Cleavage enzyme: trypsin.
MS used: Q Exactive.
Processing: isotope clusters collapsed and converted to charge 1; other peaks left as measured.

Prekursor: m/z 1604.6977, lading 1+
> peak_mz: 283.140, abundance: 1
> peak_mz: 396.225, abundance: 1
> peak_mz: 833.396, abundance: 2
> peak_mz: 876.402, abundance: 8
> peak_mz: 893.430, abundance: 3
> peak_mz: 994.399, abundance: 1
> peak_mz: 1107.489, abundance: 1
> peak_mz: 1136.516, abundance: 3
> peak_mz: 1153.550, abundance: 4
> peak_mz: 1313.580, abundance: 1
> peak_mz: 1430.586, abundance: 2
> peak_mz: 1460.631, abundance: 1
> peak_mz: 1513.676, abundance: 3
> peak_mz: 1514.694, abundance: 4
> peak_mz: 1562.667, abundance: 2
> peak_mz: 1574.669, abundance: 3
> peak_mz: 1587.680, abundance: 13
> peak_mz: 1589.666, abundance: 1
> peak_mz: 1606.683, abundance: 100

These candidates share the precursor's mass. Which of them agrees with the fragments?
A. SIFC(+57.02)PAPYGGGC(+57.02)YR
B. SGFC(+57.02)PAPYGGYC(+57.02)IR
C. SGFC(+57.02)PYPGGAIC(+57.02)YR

SGFC(+57.02)PYPGGAIC(+57.02)YR, candidate C.

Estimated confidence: 99%
Interpreted peaks:
893.430 y8
1153.550 y10
1313.580 y11
1460.631 y12
994.399 b10
1107.489 b11
1430.586 b13
876.402 y8-NH3
1136.516 y10-NH3
1587.680 p-NH3
283.140 int PGGA
396.225 int PGGAI